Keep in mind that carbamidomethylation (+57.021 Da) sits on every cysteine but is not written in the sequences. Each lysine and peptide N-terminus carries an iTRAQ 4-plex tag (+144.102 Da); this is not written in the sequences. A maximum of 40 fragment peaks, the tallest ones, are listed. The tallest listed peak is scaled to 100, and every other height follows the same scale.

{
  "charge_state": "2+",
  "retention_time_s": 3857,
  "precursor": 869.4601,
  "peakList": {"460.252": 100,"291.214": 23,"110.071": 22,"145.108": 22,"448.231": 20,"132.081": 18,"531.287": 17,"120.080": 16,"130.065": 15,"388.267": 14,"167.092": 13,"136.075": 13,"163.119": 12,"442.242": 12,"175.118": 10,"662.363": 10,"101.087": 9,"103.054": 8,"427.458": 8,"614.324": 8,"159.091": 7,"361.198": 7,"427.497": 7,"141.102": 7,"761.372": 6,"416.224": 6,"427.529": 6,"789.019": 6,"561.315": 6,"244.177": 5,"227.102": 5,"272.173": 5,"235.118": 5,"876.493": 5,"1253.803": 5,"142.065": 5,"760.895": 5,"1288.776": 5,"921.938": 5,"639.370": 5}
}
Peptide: VTDATETTITISWR - 0.99
Modifications: only the fixed ones
Monoisotopic mass: 1736.9067 Da
Precursor mass error: -0.6 ppm
Explained intensity: 49%
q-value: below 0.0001
Fragment matches: 175.12 [y1], 361.20 [y2], 448.23 [y3], 561.32 [y4], 662.36 [y5], 876.49 [y7], 244.18 [b1], 460.25 [b3], 531.29 [b4], 761.37 [b6], 442.24 [b3-H2O], 614.32 [b5-H2O], 159.09 [Imm-W], 145.11 [tag ion]

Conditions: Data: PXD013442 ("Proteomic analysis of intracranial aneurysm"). Sample organism: Homo sapiens. Sample details: material: brain vessel tissue; groups in itraq mix: control and three intracranial aneurysm subgroups (pooled). The digesting enzyme was trypsin. Acquired on LTQ Orbitrap with HCD.